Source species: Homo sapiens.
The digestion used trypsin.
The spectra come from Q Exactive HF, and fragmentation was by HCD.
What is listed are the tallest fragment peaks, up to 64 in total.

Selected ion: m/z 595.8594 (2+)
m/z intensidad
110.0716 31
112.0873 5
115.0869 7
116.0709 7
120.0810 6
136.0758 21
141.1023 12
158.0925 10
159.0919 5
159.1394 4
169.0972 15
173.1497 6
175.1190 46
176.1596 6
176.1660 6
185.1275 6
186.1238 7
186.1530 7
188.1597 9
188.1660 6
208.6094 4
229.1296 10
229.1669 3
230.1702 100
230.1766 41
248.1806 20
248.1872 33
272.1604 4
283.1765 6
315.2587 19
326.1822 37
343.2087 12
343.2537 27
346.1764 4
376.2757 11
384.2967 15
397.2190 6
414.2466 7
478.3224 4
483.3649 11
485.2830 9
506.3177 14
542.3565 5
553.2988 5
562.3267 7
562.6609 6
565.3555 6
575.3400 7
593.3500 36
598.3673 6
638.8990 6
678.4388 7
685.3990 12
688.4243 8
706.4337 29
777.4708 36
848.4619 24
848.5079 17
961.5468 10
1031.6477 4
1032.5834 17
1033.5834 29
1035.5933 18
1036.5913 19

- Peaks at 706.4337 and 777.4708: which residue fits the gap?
  The distance between the peaks is 71.0371, which fits the residue mass of alanine (A), 71.0371.

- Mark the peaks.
  y1+ +R (175.1190), y3+ +PA (343.2087), y4+ +A (414.2466), y5+ +A (485.2830), y6+ +I (598.3673), y7+ +S (685.3990), y8+ +Y (848.4619), b1+ +(tmt)-L (343.2537), b2+ +Y (506.3177), b3+ +S (593.3500), b4+ +I (706.4337), b5+ +A (777.4708), b6+ +A (848.5079), y1-NH3+ (158.0925), y2-NH3+ (229.1296), y3-NH3+ (326.1822), y4-NH3+ (397.2190), b3-H2O+ (575.3400), b4-H2O+ (688.4243), a1+ (315.2587), a2+ (478.3224), a3+ (565.3555), a4+ (678.4388), internal AP-CO (141.1023), internal AP (169.0972), internal IA (185.1275), internal SIA (272.1604), imm R-NH3 (112.0873), imm Y (136.0758), intact tag (230.1702)

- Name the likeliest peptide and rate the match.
    (tmt)-LYSIAAPAR (0.99)

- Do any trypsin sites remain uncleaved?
  None present.

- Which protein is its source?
  Lysophosphatidylserine lipase ABHD12 (ABHD12, Q8N2K0), residues 344 to 352.